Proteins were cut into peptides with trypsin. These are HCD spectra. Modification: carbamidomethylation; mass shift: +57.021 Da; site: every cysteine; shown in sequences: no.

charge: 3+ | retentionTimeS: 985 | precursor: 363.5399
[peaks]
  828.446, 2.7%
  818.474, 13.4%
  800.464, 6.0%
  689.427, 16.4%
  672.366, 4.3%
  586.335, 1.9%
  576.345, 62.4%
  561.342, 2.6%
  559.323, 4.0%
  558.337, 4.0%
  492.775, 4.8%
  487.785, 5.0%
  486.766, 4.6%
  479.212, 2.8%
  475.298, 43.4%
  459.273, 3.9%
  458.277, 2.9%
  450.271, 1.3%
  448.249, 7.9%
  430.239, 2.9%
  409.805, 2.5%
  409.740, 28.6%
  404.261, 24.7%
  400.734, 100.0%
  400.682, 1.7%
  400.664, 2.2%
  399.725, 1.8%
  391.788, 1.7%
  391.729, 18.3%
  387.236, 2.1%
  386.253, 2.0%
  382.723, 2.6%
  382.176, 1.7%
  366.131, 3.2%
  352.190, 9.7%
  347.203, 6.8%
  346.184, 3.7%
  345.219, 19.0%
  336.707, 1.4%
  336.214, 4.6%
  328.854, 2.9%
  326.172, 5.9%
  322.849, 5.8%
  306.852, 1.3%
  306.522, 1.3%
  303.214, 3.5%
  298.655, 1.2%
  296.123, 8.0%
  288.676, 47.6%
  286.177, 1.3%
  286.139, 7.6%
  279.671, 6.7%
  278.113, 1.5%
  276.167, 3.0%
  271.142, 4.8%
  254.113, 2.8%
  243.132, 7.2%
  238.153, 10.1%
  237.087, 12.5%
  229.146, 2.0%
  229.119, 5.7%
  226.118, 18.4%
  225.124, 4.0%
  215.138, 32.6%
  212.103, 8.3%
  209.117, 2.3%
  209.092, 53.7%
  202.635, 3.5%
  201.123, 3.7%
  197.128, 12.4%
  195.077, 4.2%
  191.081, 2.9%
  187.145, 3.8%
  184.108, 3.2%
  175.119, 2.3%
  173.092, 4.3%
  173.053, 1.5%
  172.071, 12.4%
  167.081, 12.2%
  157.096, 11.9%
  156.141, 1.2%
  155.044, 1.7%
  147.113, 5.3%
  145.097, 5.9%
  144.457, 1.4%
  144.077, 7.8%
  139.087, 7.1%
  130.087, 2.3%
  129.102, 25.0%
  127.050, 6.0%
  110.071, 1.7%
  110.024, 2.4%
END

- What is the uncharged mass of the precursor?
  1087.598 Da, obtained as 3 × (m/z − 1.00728).

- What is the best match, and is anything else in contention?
  NGVELTATRK, secure

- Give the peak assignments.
  y1-18 (129.102), y1-17 (130.087), a2 (144.077), internal TA-28 (145.097), y1 (147.113), b2-17 (155.044), internal GV (157.096), b2 (172.071), internal TA (173.092), internal LT-28 (187.145), internal LT-18 (197.128), internal VE-28 (201.123), y3(2+) (202.635), internal LT (215.138), internal EL-18 (225.124), internal VE (229.119), y4-18(2+) (229.146), y4(2+) (238.153), internal EL (243.132), b3-17 (254.113), b3 (271.142), y5-18(2+) (279.671), internal GVE (286.139), internal LTA (286.177), y5(2+) (288.676), y2 (303.214), y6-18(2+) (336.214), y6-17(2+) (336.707), y6(2+) (345.219), b4-18 (382.176), y3-18 (386.253), y3-17 (387.236), y7-18(2+) (400.734), y3 (404.261), y7(2+) (409.740), internal TATR (430.239), y8-18(2+) (450.271), y4-17 (458.277), y8(2+) (459.273), y4 (475.298), y9(2+) (487.785), y5-18 (558.337), y5-17 (559.323), y5 (576.345), y6 (689.427), y7-18 (800.464), y7 (818.474)

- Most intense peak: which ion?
  m/z 400.734 represents y7-18(2+), namely the last 7 residues (ELTATRK), charge 2+ after loss of water.

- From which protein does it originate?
  Neuroplastin (Nptn, P97300, Mus musculus), residues 186 to 195.